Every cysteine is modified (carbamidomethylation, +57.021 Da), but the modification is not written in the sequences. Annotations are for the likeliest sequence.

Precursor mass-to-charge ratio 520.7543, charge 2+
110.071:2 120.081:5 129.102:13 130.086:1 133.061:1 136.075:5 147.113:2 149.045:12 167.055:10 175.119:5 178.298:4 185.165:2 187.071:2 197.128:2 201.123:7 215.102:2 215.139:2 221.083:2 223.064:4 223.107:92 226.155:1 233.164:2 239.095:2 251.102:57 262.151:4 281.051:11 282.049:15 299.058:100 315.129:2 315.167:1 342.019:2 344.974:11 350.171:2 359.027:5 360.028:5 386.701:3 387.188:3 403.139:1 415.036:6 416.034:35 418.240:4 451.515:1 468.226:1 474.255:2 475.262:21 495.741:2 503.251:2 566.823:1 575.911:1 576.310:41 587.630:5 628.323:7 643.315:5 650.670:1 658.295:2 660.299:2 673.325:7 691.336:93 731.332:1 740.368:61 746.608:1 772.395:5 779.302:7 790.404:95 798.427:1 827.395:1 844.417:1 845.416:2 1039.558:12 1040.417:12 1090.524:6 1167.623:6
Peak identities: y8 790.40 | y7 691.34 | a2 223.11 | b2 251.10 | y6 576.31 | y5 475.26 | y7-H2O 673.33 | y1 175.12 | immonium Y 136.08 | y8-H2O 772.40 | y4 418.24 | y2 262.15 | y8-H2O^2 386.70 | b3 350.17 | internal VD 215.10 | internal TGGV 315.17
Putative peptide: SYVDTGGVSR
Certainty: firm, 99%
Competing matches: n/a
PTMs: none
Molecular formula: C43H69N13O17
Monoisotopic mass: 1039.4934 Da
Explained intensity: 51%
Cleavages seen: 7 of 9

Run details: Species sampled: Homo sapiens. Experimental condition: strain: Jurkat T cells with Raji B cells; material: cell lysate; extract: Strep-Tactin affinity purification of PD-1 complexes. Protein cleavage by trypsin. Spectrometer: Orbitrap Fusion Lumos. Where isotope peaks gave a fragment's charge, it was converted to its singly charged m/z.